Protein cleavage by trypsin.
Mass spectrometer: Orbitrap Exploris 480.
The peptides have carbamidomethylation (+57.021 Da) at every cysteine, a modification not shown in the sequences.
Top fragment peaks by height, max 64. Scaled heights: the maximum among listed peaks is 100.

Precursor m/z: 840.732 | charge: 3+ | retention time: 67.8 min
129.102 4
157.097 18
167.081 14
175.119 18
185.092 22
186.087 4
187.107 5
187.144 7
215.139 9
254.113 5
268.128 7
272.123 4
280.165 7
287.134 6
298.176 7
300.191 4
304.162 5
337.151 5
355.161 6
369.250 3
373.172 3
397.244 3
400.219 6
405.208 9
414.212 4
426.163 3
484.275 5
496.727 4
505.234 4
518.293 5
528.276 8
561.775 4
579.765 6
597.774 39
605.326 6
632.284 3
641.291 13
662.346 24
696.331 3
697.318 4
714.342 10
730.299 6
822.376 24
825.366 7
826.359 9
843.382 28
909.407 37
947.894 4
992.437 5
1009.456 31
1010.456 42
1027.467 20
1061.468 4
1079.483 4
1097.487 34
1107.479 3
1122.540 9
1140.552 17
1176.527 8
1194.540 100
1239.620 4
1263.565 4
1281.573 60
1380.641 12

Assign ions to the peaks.
175.119 [y1 +R] | 304.162 [y2 +E] | 405.208 [y3 +T] | 518.293 [y4 +L] | 605.326 [y5 +S] | 662.346 [y6 +G] | 822.376 [y7 +C] | 909.407 [y8 +S] | 1010.456 [y9 +T] | 1097.487 [y10 +S] | 1194.540 [y11 +P] | 597.774 [y11²⁺] | 1281.573 [y12 +S] | 641.291 [y12²⁺] | 1380.641 [y13 +V] | 215.139 [b2 +LT] | 400.219 [b4 +GQ] | 528.276 [b5 +Q] | 714.342 [b7 +GE] | 843.382 [b8 +E] | 1027.467 [b10 +PS] | 1140.552 [b11 +L] | 1239.620 [b12 +V] | 287.134 [y2-NH3] | 992.437 [y9-H2O] | 496.727 [y9-H2O²⁺] | 1079.483 [y10-H2O] | 1176.527 [y11-H2O] | 1263.565 [y12-H2O] | 632.284 [y12-H2O²⁺] | 696.331 [b7-H2O] | 697.318 [b7-NH3] | 825.366 [b8-H2O] | 826.359 [b8-NH3] | 1009.456 [b10-H2O] | 1122.540 [b11-H2O] | 187.144 [a2] | 157.097 [internal-PS-CO] | 167.081 [internal-PS-H2O] | 185.092 [internal-PS] | 186.087 [internal-GQ] | 187.107 [internal-VS] | 254.113 [internal-SPS-H2O] | 272.123 [internal-SPS] | 280.165 [internal-PSL-H2O] | 298.176 [internal-PSL] | 300.191 [internal-SLV] | 373.172 [internal-SPST] | 397.244 [internal-PSLV] | 484.275 [internal-PSLVS]

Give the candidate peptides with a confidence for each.
LTGQQGEEPSLVSPSTSCGSLTER (99%)

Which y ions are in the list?
y1, y2, y3, y4, y5, y6, y7, y8, y9, y10, y11, y12 and y13.